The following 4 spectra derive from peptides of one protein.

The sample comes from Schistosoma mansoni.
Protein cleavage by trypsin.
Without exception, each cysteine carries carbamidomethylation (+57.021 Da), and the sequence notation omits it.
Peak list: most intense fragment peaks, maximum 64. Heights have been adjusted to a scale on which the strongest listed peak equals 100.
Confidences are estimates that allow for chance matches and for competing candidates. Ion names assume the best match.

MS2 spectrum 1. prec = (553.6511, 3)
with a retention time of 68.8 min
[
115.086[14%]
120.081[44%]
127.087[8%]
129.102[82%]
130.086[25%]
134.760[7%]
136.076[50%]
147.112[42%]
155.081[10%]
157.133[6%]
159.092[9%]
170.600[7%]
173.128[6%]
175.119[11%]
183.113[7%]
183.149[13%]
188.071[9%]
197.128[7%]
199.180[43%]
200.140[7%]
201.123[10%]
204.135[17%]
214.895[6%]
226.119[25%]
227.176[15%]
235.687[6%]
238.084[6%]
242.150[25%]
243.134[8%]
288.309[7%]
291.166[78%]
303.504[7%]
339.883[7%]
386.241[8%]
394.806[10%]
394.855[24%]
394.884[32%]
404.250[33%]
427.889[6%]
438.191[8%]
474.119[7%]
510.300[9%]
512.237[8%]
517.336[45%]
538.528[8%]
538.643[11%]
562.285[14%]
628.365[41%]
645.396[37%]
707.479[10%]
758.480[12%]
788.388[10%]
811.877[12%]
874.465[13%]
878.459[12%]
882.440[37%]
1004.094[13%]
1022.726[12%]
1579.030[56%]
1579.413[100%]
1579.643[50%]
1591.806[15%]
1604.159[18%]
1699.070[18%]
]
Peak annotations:
- y1-H2O, 129.102
- y1-NH3, 130.086
- imm(Y), 136.076
- y1, 147.112
- a2, 199.180
- y2, 204.135
- b2, 227.176
- y3, 291.166
- y4-H2O, 386.241
- y4, 404.250
- y5, 517.336
- b5, 562.285
- y6-NH3, 628.365
- y6, 645.396
- y7, 758.480
Best hit: ILYDGPLEIQLISGK, 99%

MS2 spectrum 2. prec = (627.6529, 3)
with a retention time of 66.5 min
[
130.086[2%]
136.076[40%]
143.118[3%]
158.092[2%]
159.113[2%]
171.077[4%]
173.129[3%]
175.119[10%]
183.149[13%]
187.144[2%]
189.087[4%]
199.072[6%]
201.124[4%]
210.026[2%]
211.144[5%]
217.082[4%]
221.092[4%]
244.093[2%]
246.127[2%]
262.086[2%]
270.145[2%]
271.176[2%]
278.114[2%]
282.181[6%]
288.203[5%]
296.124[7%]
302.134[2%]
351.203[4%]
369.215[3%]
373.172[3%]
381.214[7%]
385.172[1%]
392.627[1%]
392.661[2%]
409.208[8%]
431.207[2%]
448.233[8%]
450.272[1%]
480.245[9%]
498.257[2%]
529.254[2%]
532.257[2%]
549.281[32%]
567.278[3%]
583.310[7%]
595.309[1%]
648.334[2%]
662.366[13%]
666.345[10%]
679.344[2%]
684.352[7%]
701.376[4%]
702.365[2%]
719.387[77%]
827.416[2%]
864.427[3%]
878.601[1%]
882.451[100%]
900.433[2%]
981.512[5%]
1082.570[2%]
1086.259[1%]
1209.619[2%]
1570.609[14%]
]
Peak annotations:
- imm(Y), 136.076
- y1-NH3, 158.092
- internal TV-CO, 173.129
- y1, 175.119
- internal PI-CO, 183.149
- a2, 189.087
- b2-H2O, 199.072
- internal TV, 201.124
- internal PI, 211.144
- b2, 217.082
- internal YG, 221.092
- internal TC, 262.086
- y2-NH3, 271.176
- internal PIA, 282.181
- y2, 288.203
- b3-H2O, 296.124
- internal SVD, 302.134
- internal SPIA, 369.215
- internal ASVD, 373.172
- b4-H2O, 409.208
- y3-NH3, 431.207
- y3, 448.233
- b5-H2O, 480.245
- b5, 498.257
- y4-NH3, 532.257
- y4, 549.281
- b6-H2O, 567.278
- internal PIASVD, 583.310
- y5, 662.366
- b7-H2O, 666.345
- b7, 684.352
- y6-H2O, 701.376
- y6-NH3, 702.365
- y6, 719.387
- y7, 882.451
- b9, 900.433
- y8, 981.512
- y9, 1082.570
Best hit: ESPIASVDTVYGLTCLR, 99%

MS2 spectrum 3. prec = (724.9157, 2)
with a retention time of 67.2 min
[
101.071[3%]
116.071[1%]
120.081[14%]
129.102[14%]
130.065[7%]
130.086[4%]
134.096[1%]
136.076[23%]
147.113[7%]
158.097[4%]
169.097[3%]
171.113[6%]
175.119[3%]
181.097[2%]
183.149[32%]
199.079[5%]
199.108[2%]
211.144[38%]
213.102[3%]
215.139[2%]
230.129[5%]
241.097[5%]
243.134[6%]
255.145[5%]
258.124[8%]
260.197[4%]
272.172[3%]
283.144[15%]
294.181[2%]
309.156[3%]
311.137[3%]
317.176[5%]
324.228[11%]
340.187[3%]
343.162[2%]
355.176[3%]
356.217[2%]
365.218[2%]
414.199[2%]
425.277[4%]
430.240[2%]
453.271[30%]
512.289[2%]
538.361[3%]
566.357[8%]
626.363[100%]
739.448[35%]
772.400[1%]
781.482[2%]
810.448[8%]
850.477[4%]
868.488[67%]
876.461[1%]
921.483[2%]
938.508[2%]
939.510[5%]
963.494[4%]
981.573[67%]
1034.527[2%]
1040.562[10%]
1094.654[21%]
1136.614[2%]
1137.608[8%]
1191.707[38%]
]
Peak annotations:
- internal AP, 169.097
- y1, 175.119
- internal PL-CO, 183.149
- internal PL, 211.144
- internal IE-CO, 215.139
- a2, 230.129
- internal IE, 243.134
- y2-NH3, 255.145
- b2, 258.124
- y2, 272.172
- internal PLI, 324.228
- internal EIP, 340.187
- b3, 355.176
- internal LIE, 356.217
- y4, 430.240
- internal PLIE, 453.271
- internal PLIEI, 566.357
- y6, 626.363
- y7, 739.448
- y8-H2O, 850.477
- y8, 868.488
- y9, 981.573
- y10, 1094.654
- y11, 1191.707
Best hit: WAPLIEIPVSAPR, 99%

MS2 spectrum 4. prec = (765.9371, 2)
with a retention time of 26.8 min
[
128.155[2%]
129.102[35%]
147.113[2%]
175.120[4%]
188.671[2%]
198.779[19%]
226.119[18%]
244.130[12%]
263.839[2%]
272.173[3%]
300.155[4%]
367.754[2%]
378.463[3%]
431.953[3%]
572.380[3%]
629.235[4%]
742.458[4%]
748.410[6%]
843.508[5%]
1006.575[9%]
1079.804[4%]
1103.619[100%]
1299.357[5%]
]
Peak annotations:
- y1, 175.120
- internal DK, 244.130
- y2, 272.173
- b3, 300.155
- y6, 742.458
- y7, 843.508
- y8, 1006.575
- y9, 1103.619
Best hit: IADKPYTTLQKPR, 99%

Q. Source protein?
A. Titin (A0A5K4F423).